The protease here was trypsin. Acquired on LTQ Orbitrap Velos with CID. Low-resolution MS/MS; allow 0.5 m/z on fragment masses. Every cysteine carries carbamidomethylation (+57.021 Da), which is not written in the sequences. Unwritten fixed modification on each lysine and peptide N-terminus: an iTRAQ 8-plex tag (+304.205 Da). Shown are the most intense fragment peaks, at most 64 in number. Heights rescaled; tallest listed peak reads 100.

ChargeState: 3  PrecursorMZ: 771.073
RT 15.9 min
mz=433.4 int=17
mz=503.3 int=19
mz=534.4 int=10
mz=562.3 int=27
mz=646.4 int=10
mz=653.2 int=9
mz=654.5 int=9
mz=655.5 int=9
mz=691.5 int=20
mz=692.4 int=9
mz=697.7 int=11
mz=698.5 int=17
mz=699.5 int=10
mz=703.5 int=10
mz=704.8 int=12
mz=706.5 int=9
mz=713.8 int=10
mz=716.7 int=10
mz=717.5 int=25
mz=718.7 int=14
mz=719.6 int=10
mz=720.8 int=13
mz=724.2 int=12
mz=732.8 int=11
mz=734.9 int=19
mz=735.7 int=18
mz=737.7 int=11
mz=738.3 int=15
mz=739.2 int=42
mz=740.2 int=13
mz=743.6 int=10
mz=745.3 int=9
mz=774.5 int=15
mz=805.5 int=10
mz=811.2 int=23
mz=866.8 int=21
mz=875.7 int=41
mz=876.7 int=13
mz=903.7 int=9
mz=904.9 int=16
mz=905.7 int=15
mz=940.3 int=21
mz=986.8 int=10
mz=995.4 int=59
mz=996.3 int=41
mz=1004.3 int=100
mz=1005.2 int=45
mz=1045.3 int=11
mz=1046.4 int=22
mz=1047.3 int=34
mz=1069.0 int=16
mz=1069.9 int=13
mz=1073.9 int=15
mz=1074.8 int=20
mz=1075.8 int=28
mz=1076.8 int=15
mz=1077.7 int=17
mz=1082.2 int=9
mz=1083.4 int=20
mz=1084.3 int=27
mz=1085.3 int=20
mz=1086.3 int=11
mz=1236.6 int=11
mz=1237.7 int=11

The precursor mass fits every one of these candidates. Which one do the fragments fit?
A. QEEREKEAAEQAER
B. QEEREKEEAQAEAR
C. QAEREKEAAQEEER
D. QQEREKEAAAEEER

Answer: A, QEEREKEAAEQAER.

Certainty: 0.99
Ions assigned:
* 433.4 = b1
* 503.3 = y4
* 534.4 = a2
* 562.3 = b2
* 691.5 = b3
* 692.4 = b3 13C
* 703.5 = y6
* 774.5 = y7
* 811.2 = y11(2+)
* 875.7 = y12(2+)
* 903.7 = y8
* 940.3 = y13(2+)
* 1004.3 = b12(2+)